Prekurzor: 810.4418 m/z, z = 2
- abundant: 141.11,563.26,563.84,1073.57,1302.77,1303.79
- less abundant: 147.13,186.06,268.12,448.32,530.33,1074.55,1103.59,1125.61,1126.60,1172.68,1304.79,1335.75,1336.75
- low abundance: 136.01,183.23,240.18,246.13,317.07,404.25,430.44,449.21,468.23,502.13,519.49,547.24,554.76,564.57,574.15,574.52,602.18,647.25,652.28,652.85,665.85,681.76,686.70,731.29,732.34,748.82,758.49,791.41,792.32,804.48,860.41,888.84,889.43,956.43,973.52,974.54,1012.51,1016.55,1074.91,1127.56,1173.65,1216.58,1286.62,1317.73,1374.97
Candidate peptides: {"K[+57.0215]VYVGQAQDGISAVK": "leaning, 75%", "[+57.0215]-KVYVGQAQDGISAVK": "doubtful, 15%"}
Precursor neutral mass: 1618.869 Da
Assigned peaks under the best match:
m/z 147.13: y1
m/z 246.13: y2
m/z 404.25: y4
m/z 574.52: y6
m/z 1016.55: y10
m/z 1073.57: y11
m/z 1172.68: y12
m/z 1335.75: y13
m/z 448.32: b3
m/z 547.24: b4
m/z 732.34: b6
m/z 1103.59: b10
m/z 1216.58: b11
m/z 1317.73: y13-H2O
m/z 268.12: b2-NH3
m/z 430.44: b3-H2O
m/z 530.33: b4-NH3
m/z 1286.62: b12-NH3
m/z 136.01: imm Y
m/z 449.21: b3 isotope
m/z 1074.55: y11 isotope
m/z 1173.65: y12 isotope
m/z 1336.75: y13 isotope

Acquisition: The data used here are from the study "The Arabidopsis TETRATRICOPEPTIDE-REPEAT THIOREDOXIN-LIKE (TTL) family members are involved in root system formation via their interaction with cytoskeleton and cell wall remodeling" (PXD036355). The specimen is from Arabidopsis thaliana. The sample was digested using trypsin. The measurements were made on Orbitrap Fusion. Fragments were measured at unit resolution, so match them within 0.5 m/z.